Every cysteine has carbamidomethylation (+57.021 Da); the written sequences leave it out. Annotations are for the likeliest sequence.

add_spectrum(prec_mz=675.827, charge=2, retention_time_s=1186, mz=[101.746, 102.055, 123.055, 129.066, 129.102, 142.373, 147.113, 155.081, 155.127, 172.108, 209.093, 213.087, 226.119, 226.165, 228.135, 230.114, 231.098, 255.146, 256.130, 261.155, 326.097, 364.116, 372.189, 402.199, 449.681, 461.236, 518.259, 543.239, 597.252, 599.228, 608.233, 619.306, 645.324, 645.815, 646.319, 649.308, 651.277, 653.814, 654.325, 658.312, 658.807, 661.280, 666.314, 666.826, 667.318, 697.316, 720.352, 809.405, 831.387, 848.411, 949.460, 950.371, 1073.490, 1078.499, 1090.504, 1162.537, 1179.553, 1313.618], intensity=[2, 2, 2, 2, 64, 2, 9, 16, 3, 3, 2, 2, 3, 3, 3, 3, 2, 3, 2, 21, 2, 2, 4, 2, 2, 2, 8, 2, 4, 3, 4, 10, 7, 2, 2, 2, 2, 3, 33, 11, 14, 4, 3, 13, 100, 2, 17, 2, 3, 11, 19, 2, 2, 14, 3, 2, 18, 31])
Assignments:
  102.055 imm. E
  129.066 int(GA)
  129.102 y1-H2O
  147.113 y1
  172.108 b1
  213.087 int(TE-H2O)
  230.114 int(TQ)
  231.098 int(TE)
  255.146 b2-H2O
  256.130 b2-NH3
  261.155 y2
  372.189 y3-H2O
  402.199 b3
  461.236 y4
  518.259 y5
  619.306 y6
  666.826 parent-H2O 2+
  667.318 parent-NH3 2+
  720.352 y7
  831.387 y8-NH3
  848.411 y8
  949.460 y9
  1078.499 y10
  1090.504 b10
  1179.553 y11
Call: (carb)-KTETQTTGAENK - secure
Modifications: carbamylation on the N-terminus; Chemical formula: C53H91N17O24; Calculated mass: 1349.6423 Da; Share of listed intensity explained: 65%; Source protein: Kanadaptin (SLC4A1AP, Q9BWU0); Position in protein: 534-545; Residues the ladder does not order: A9-E10

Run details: The sample material stems from Homo sapiens. Sample conditions: material: cells; strain: 143B.TK- and its rho0 derivative (mixed); method: SILAC labelling, Q Exactive; silac mix: rho0 cells versus parental 143B.TK- cells. Enzyme used for proteolysis: trypsin. Which fragmentation method? HCD.